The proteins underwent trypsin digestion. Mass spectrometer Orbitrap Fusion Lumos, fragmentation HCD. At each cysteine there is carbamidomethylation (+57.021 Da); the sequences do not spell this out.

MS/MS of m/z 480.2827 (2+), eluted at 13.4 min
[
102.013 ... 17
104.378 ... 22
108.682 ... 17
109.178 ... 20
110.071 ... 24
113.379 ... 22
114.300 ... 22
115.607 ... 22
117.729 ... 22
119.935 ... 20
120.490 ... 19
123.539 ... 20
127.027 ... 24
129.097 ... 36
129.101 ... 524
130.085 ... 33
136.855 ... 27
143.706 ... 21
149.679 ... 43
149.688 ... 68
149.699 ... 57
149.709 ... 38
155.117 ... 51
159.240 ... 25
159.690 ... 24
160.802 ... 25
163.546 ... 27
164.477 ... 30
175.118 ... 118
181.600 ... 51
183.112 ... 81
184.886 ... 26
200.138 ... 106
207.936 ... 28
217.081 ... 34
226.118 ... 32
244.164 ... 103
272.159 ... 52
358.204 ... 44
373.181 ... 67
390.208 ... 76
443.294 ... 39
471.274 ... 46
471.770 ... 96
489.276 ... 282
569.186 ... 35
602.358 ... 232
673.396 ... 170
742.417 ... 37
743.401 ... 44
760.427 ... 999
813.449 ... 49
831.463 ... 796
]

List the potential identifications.
KASAIVTNR
Confidence: almost certain

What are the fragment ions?
175.118: y1, 390.208: y3, 489.276: y4, 602.358: y5, 673.396: y6, 760.427: y7, 831.463: y8, 200.138: b2, 358.204: b4, 373.181: y3-NH3, 742.417: y7-H2O, 743.401: y7-NH3, 813.449: y8-H2O, 183.112: b2-NH3, 471.274: parent-H2O 2+, 471.770: parent-NH3 2+, 272.159: SAI internal

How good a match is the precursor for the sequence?
The m/z calculates to 480.2853, so the error is -5.3 ppm.

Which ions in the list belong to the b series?
b2 and b4.

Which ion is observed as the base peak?
It is y7 at m/z 760.427: the last 7 residues (SAIVTNR), charge 1+.